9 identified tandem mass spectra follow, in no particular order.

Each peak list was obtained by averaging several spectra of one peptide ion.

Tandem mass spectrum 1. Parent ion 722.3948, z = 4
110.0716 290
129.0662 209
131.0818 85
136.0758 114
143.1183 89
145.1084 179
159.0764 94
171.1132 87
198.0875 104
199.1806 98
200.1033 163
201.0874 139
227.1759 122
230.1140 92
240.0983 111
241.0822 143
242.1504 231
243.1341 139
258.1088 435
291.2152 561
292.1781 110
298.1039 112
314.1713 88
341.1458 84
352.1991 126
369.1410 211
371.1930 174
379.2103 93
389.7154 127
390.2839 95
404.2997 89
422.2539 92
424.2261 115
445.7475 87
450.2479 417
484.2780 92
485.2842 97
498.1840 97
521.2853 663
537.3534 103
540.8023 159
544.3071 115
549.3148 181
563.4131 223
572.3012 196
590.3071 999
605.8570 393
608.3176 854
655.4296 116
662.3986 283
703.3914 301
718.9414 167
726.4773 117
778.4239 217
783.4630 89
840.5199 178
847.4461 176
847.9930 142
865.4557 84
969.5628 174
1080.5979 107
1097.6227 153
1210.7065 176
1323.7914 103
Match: (+144.10)-FSAASIGSAQEGAELLLQENYK(+144.10)K(+144.10) - 0.99
Theoretical neutral mass: 2885.5500 Da
Explained intensity: 81%
Explained peaks: 590.3071 = b5-H2O, 608.3176 = b5, 521.2853 = b4, 291.2152 = y1, 258.1088 = internal-QE, 450.2479 = b3, 605.8570 = y7++, 703.3914 = b6-H2O, 662.3986 = y8++, 242.1504 = internal-LQ, 563.4131 = y2, 778.4239 = b7, 129.0662 = internal-GA, 549.3148 = y6++, 145.1084 = cleaved tag, 840.5199 = y4, 847.4461 = b8-H2O, 1210.7065 = y7, 969.5628 = y5, 371.1930 = internal-LQE, 718.9414 = y9++, 200.1033 = internal-AQ, 540.8023 = y6-NH3++, 1097.6227 = y6, 243.1341 = internal-EL, 201.0874 = internal-AE, 227.1759 = internal-LL, 726.4773 = y3, 136.0758 = imm. Y, 240.0983 = internal-QE-H2O, 292.1781 = b1, 1080.5979 = y6-NH3, 1323.7914 = y8, 199.1806 = internal-LL-CO, 485.2842 = y5++, 159.0764 = internal-SA, 379.2103 = b2, 422.2539 = a3, 230.1140 = internal-SAA, 484.2780 = internal-LLQE, 143.1183 = internal-IG-CO, 783.4630 = y10++, 314.1713 = internal-AEL, 171.1132 = internal-IG, 131.0818 = internal-SA-CO, 865.4557 = b8

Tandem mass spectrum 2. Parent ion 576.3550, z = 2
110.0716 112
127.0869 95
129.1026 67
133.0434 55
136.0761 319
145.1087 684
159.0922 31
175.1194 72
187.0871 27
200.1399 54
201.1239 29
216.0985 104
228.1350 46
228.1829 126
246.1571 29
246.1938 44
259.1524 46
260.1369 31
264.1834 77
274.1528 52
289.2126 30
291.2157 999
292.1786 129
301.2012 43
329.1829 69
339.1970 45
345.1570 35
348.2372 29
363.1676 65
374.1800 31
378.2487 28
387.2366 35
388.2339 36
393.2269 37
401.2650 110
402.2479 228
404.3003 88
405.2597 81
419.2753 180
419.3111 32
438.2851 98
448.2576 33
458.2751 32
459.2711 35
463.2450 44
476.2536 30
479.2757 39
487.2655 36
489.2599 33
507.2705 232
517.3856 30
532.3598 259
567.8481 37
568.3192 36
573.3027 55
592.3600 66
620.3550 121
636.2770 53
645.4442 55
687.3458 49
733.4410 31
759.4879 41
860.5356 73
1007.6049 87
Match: (+144.10)-FTNILQK(+144.10) - 0.99
Theoretical neutral mass: 1150.6954 Da
Explained intensity: 61%
Explained peaks: 291.2157 = y1, 145.1087 = cleaved tag, 532.3598 = y3, 507.2705 = b3, 402.2479 = y2-NH3, 419.2753 = y2, 292.1786 = b1, 620.3550 = b4, 401.2650 = y2-H2O, 216.0985 = internal-TN, 264.1834 = a1, 860.5356 = y6, 329.1829 = internal-TNI, 592.3600 = a4, 645.4442 = y4, 200.1399 = internal-NI-CO, 228.1350 = internal-NI, 759.4879 = y5, 479.2757 = a3, 567.8481 = p-NH3++, 393.2269 = b2, 489.2599 = b3-H2O, 733.4410 = b5

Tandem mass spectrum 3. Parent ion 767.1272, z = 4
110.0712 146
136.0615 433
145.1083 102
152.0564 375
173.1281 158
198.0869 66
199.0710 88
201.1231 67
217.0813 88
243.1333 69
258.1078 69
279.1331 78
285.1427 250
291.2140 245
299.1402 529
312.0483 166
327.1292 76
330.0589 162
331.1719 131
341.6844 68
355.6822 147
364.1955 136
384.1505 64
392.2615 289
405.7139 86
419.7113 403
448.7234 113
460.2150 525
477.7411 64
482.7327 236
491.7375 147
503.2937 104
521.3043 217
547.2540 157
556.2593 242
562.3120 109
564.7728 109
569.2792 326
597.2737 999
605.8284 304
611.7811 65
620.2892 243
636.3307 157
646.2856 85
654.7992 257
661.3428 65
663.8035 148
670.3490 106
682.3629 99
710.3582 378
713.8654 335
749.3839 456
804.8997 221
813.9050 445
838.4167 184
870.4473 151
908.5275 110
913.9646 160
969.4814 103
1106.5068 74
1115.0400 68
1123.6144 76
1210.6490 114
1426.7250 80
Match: (+144.10)-GEEHLQGSEQSIEASESSQK(+144.10)DETK(+144.10) - 0.99
Theoretical neutral mass: 3064.4798 Da
Explained intensity: 80%
Explained peaks: 597.2737 = b4, 299.1402 = b4++, 460.2150 = b3, 749.3839 = y11++, 813.9050 = y12++, 419.7113 = b6++, 710.3582 = b5, 713.8654 = y10++, 569.2792 = a4, 605.8284 = y8++, 392.2615 = y2, 654.7992 = b11-H2O++, 291.2140 = y1, 620.2892 = b10++, 556.2593 = b9++, 482.7327 = b8-H2O++, 804.8997 = y12-H2O++, 521.3043 = y3, 838.4167 = b6, 913.9646 = y14++, 173.1281 = internal-SI-CO, 547.2540 = b9-H2O++, 636.3307 = y4, 870.4473 = y13++, 663.8035 = b11++, 355.6822 = b5++, 491.7375 = b8++, 110.0712 = imm. H, 331.1719 = b2, 1210.6490 = y8, 908.5275 = y5, 562.3120 = y7++, 670.3490 = y9++, 503.2937 = y3-H2O, 969.4814 = y15-NH3++, 145.1083 = cleaved tag, 682.3629 = a5, 199.0710 = internal-SE-H2O, 217.0813 = internal-SE, 1426.7250 = y10, 1123.6144 = y7, 258.1078 = internal-EQ, 243.1333 = internal-IE, 201.1231 = internal-SI, 661.3428 = y9-H2O++, 611.7811 = b10-NH3++

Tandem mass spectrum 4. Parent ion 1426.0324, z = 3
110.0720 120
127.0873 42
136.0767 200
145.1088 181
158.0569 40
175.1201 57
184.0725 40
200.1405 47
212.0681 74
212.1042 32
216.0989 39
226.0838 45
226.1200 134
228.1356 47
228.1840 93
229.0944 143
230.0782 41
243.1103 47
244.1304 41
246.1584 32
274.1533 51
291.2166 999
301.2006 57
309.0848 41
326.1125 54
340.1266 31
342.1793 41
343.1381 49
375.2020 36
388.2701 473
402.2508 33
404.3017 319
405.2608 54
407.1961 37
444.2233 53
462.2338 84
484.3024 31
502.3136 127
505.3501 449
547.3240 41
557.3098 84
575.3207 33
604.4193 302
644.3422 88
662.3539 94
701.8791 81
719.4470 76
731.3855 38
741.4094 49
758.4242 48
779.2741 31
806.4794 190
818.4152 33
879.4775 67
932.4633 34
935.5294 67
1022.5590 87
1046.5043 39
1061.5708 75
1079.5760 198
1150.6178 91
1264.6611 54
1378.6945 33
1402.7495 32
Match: (+144.10)-ETSLSPQK(+144.10)ENIQNIEQNNINNQYNQNNSNDNPK(+144.10) - 0.90
Theoretical neutral mass: 4275.0754 Da
Explained intensity: 55%
Explained peaks: 291.2166 = y1, 388.2701 = y2, 136.0767 = imm. Y, 145.1088 = cleaved tag, 229.0944 = internal-NN, 226.1200 = internal-PQ, 502.3136 = y3, 662.3539 = b5, 644.3422 = b5-H2O, 557.3098 = b4-H2O, 462.2338 = b3, 701.8791 = b10++, 879.4775 = b13++, 444.2233 = b3-H2O, 274.1533 = b1, 741.4094 = internal-PQK(+144.10)EN, 758.4242 = b11++, 228.1356 = internal-NI, 200.1405 = internal-NI-CO, 243.1103 = internal-QN, 547.3240 = a4, 342.1793 = internal-NNI, 230.0782 = internal-ND, 1046.5043 = y8, 731.3855 = y5, 375.2020 = b2, 932.4633 = y7, 402.2508 = internal-K(+144.10)E, 818.4152 = y6, 575.3207 = b4, 212.1042 = internal-NP, 1402.7495 = b10, 246.1584 = a1, 484.3024 = y3-H2O

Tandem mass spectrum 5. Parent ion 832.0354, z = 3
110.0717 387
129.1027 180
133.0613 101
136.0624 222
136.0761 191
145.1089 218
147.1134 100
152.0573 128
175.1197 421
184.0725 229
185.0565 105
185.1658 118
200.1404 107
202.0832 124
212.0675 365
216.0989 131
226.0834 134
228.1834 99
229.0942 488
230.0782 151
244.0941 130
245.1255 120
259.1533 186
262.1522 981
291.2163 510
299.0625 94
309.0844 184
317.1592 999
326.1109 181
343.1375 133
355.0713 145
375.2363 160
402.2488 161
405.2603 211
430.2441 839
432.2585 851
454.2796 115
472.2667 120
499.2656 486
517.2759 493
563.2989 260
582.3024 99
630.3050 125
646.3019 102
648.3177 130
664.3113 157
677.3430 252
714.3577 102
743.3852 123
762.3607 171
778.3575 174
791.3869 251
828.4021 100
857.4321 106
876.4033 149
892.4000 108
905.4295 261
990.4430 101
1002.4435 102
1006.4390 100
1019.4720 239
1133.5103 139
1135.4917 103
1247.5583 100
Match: (+144.10)-GDITMNNNENNNNNNNMGISR - 0.99
Theoretical neutral mass: 2493.0843 Da
Explained intensity: 50%
Explained peaks: 317.1592 = b2, 262.1522 = y2, 432.2585 = y4, 430.2441 = b3, 229.0942 = internal-NN, 175.1197 = y1, 905.4295 = y8, 563.2989 = y5, 677.3430 = y6, 791.3869 = y7, 1019.4720 = y9, 145.1089 = cleaved tag, 402.2488 = a3, 375.2363 = y3, 1133.5103 = b9, 226.0834 = internal-NE-H2O, 343.1375 = internal-NNN, 216.0989 = internal-NE-CO, 244.0941 = internal-NE, 245.1255 = y2-NH3, 1002.4435 = y9-NH3, 1247.5583 = b10

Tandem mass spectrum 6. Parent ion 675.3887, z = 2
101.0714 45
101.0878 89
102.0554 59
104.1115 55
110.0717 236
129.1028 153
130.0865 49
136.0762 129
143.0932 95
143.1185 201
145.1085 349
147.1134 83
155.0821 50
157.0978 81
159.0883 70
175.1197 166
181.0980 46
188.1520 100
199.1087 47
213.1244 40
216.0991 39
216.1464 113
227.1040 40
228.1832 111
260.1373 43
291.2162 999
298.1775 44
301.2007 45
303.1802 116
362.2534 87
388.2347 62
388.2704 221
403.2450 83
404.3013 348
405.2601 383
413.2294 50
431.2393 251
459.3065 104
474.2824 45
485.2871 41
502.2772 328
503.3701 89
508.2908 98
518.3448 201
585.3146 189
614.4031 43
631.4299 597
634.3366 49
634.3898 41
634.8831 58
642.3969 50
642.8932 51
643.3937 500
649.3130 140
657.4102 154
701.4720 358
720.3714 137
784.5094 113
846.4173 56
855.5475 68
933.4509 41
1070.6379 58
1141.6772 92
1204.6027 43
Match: (+144.10)-ASQAM(+15.99)PTVIK(+144.10) - 0.99
Theoretical neutral mass: 1348.7628 Da
Explained intensity: 49%
Explained peaks: 291.2162 = y1, 643.3937 = p-CH4SO++, 701.4720 = y5, 145.1085 = cleaved tag, 404.3013 = y2, 502.2772 = b4, 431.2393 = b3, 585.3146 = b5-CH4SO, 649.3130 = b5, 303.1802 = b2, 784.5094 = y6-CH4SO, 216.1464 = b1, 188.1520 = a1, 503.3701 = y3, 403.2450 = a3, 855.5475 = y7-CH4SO, 1070.6379 = y9-CH4SO, 413.2294 = b3-H2O, 474.2824 = a4, 101.0714 = imm. Q, 298.1775 = internal-PTV

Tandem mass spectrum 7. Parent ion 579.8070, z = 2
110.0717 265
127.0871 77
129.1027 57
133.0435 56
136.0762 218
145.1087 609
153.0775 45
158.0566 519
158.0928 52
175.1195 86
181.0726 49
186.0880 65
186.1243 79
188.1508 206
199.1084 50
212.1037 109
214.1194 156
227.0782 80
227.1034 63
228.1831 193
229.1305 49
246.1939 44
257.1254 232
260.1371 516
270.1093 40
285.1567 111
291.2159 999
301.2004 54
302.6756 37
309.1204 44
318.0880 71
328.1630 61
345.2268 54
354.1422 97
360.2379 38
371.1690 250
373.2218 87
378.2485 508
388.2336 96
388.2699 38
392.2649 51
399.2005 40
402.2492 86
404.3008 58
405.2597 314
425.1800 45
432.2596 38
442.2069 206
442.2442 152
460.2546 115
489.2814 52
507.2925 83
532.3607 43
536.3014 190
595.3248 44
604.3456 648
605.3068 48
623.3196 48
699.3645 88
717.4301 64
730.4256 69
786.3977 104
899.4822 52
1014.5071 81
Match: (+144.10)-DLSYMNK(+144.10) - 0.99
Theoretical neutral mass: 1157.5994 Da
Explained intensity: 41%
Explained peaks: 291.2159 = y1, 145.1087 = cleaved tag, 260.1371 = b1, 405.2597 = y2, 136.0762 = imm. Y, 536.3014 = y3, 442.2442 = b3-H2O, 460.2546 = b3, 786.3977 = y5, 388.2336 = y2-NH3, 699.3645 = y4, 373.2218 = b2, 345.2268 = a2, 899.4822 = y6, 623.3196 = b4, 605.3068 = b4-H2O, 595.3248 = a4, 432.2596 = a3

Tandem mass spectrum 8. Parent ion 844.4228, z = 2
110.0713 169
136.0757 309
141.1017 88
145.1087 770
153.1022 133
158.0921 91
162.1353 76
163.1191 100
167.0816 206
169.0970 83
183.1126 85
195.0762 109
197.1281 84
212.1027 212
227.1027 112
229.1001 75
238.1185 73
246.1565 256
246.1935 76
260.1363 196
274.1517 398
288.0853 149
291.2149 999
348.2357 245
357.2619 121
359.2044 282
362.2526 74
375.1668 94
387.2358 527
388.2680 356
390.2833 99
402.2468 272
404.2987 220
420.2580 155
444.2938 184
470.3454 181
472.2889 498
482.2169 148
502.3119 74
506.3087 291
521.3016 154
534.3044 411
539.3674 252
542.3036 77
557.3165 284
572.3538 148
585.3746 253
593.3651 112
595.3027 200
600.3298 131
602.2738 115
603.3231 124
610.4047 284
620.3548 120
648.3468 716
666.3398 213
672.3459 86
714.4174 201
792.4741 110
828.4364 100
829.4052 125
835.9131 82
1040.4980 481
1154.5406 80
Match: (+144.10)-EIFNPNYALFC(+57.02)R - 0.99
Theoretical neutral mass: 1686.8310 Da
Explained intensity: 39%
Explained peaks: 145.1087 = cleaved tag, 648.3468 = b4, 387.2358 = b2, 1040.4980 = y8, 534.3044 = b3, 274.1517 = b1, 136.0757 = imm. Y, 506.3087 = a3, 246.1565 = a1, 666.3398 = y5, 595.3027 = y4, 482.2169 = y3, 829.4052 = y6, 620.3548 = a4, 375.1668 = internal-PNY, 158.0921 = y1-NH3, 835.9131 = p-NH3++, 1154.5406 = y9

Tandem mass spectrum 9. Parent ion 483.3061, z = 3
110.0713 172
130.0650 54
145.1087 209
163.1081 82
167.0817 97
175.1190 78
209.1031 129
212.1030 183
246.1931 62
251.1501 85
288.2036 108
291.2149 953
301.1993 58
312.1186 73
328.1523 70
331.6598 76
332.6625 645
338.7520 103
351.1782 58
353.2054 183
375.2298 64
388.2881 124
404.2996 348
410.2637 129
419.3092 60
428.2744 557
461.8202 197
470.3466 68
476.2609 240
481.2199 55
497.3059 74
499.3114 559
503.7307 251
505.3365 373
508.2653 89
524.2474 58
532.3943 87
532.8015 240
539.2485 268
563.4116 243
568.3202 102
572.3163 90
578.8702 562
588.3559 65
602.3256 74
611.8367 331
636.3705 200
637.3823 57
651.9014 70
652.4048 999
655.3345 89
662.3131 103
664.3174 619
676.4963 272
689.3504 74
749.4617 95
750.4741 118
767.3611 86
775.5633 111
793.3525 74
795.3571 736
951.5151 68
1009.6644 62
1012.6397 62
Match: (+144.10)-FFSFVLK(+144.10)K(+144.10) - 0.99
Theoretical neutral mass: 1446.8964 Da
Explained intensity: 27%
Explained peaks: 291.2149 = y1, 578.8702 = y7++, 505.3365 = y6++, 676.4963 = y3, 563.4116 = y2, 145.1087 = cleaved tag, 461.8202 = y5++, 388.2881 = y4++, 775.5633 = y4, 338.7520 = y3++, 508.2653 = b3-H2O, 655.3345 = b4-H2O, 1009.6644 = y6

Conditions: organism=Plasmodium falciparum. The spectra were recorded with HCD fragmentation.